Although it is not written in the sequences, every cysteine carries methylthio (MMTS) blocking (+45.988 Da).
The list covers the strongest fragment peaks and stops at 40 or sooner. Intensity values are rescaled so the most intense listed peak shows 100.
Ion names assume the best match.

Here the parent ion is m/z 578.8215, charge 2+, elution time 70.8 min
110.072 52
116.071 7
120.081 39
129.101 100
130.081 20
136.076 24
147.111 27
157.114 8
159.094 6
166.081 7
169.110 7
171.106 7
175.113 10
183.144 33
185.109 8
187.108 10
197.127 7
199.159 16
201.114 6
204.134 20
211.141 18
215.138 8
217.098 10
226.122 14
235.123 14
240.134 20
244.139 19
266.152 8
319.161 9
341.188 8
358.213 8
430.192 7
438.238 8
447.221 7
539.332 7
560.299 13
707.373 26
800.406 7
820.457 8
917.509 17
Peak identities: y1 +K at 147.111; y2 +G at 204.134; y3 +D at 319.161; y4 +Q at 447.221; y5 +L at 560.299; y6 +F at 707.373; y7 +I at 820.457; y8 +P at 917.509; b2 +(-17.03)-QK at 240.134; y1-H2O at 129.101; y2-NH3 at 187.108; y4-NH3 at 430.192; int. PIF at 358.213; imm. F at 120.081
Ranking:
#1 (-17.03)-QKPIFLQDGK - confident, 99%
PTMs: cyclisation to pyroglutamate on the N-terminus
Precursor error: -0.3 ppm
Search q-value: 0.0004
Precursor neutral mass: 1155.628 Da

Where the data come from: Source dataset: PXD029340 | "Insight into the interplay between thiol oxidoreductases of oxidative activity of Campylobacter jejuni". Species of origin: Campylobacter jejuni subsp. jejuni 81116. Recorded for this sample: strain: 81116; genome: CP000814; material: cells; extract: periplasmic proteins (osmotic shock, TCA precipitation); medium: BHI with 5% fetal bovine serum; time: 16-18 h; setting: microaerobic, 37 °C. Proteolytic enzyme: trypsin. Spectra from Q Exactive.